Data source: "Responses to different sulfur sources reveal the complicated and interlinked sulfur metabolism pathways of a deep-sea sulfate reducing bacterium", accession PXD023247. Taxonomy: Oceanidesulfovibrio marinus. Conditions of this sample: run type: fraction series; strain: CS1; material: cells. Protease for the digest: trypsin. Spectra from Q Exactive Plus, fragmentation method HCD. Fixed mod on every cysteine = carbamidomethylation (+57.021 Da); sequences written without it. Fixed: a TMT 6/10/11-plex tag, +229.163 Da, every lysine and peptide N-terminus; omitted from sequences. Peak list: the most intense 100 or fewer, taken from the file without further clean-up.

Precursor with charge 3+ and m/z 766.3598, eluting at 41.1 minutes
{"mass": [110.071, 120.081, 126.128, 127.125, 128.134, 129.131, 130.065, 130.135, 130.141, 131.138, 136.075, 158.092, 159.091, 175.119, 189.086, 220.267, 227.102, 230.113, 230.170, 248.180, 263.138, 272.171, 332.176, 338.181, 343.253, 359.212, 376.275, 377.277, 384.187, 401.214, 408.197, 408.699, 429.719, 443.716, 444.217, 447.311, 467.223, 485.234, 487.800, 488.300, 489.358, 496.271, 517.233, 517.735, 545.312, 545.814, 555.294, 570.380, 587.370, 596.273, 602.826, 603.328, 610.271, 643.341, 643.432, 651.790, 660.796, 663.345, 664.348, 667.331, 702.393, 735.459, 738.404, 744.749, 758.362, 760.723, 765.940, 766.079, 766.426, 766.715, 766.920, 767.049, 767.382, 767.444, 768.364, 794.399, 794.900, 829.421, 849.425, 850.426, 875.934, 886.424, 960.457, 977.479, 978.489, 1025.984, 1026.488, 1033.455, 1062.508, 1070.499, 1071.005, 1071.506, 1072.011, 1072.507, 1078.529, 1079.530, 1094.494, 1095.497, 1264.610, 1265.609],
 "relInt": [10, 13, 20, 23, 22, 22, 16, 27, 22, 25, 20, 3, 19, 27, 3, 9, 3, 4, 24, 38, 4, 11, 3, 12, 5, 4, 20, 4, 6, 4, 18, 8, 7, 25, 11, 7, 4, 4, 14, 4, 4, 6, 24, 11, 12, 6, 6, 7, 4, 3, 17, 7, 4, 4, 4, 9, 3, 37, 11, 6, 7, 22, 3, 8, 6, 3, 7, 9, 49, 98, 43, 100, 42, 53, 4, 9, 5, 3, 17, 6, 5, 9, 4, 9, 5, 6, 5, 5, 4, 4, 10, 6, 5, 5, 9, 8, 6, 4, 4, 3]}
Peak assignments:
175.119	y1
338.181	y2
467.223	y3
663.345	y5
332.176	y5++
849.425	y6
977.479	y7
1078.529	y8
1264.610	y9
359.212	b1
496.271	b2
643.341	b3
758.362	b4
408.197	b5++
886.424	b6
443.716	b6++
1033.455	b7
517.233	b7++
610.271	b8++
660.796	b9++
158.092	y1-NH3
960.457	y7-NH3
651.790	b9-H2O++
230.113	internal TQ
110.071	imm(H)
120.081	imm(F)
136.075	imm(Y)
159.091	imm(W)
230.170	intact tag
126.128	reporter
127.125	reporter
128.134	reporter
129.131	reporter
130.135	reporter
130.141	reporter
131.138	reporter
408.699	b5++ M+1
444.217	b6++ M+1
517.735	b7++ M+1
664.348	y5 M+1
850.426	y6 M+1
978.489	y7 M+1
1079.530	y8 M+1
1265.609	y9 M+1
Best candidate: EHFDGAM(ox)WTQWPVEYR - 0.99
Modified residues: oxidation on M7; Error: +0.1 ppm; Cleavages seen: 14 of 15; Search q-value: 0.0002; Source protein: 4-alpha-glucanotransferase (malQ, A0ABX6NGN0); Protein's organism: Oceanidesulfovibrio marinus; Order taken from the database: P12-V13